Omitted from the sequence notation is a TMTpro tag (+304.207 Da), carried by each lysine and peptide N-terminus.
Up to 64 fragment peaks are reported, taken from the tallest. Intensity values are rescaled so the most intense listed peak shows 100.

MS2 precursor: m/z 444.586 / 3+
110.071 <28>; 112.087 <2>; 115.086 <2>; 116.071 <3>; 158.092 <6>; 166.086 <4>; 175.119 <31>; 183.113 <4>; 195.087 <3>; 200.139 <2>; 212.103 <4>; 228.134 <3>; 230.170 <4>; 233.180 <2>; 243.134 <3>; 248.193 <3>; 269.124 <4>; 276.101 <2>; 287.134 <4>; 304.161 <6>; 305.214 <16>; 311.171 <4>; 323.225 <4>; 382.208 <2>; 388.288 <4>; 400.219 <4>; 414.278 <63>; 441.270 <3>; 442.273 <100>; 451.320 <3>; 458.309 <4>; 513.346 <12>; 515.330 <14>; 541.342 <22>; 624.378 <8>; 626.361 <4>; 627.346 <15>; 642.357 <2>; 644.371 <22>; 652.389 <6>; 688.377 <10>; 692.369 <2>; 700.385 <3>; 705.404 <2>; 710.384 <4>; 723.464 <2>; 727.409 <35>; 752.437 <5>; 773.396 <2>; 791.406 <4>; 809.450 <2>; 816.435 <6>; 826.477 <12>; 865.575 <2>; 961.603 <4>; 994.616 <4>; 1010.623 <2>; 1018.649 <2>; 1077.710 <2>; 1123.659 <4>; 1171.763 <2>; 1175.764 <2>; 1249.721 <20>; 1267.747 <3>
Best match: HVM[+15.9949]QVLER, almost certain
Mods: oxidation on M3 | Formula: C51[13C]7H99N15[15N]2O16S | Cleavages seen: 6 of 7 | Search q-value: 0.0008 | Source protein: Required for meiotic nuclear division protein 1 homolog (Rmnd1, Q8CI78) | Residues: 247-254 | Precursor neutral mass: 1330.736 Da | Order taken from the database: V5-L6
Labelled peaks: 110.07 imm H; 112.09 imm R-NH3; 158.09 y1-NH3+; 175.12 y1+; 200.14 int. QV-CO; 228.13 int. QV; 243.13 int. LE; 276.10 int. M[+15.9949]Q; 287.13 y2-NH3+; 304.16 y2+; 305.21 intact tag; 400.22 y3-NH3+; 414.28 a1+; 442.27 b1+; 513.35 a2+; 541.34 b2+; 624.38 b3-CH4SO+; 626.36 y5-H2O+; 627.35 y5-NH3+; 644.37 y5+; 688.38 b3+; 727.41 y6-CH4SO+; 752.44 b4-CH4SO+; 773.40 y6-H2O+; 791.41 y6+; 816.44 b4+; 826.48 y7-CH4SO+

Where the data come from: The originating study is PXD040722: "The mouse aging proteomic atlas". This sample is of Mus musculus origin. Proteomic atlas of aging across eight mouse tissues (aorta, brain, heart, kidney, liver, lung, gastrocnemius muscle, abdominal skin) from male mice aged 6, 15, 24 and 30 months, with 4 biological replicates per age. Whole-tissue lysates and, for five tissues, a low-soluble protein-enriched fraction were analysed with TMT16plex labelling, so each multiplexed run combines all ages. Sample conditions: strain: C57BL/6J; genotype: wild type; mixed in run: ages 6, 15, 24 and 30 months. Proteolysis was carried out with trypsin. The instrument used was Orbitrap Fusion Lumos.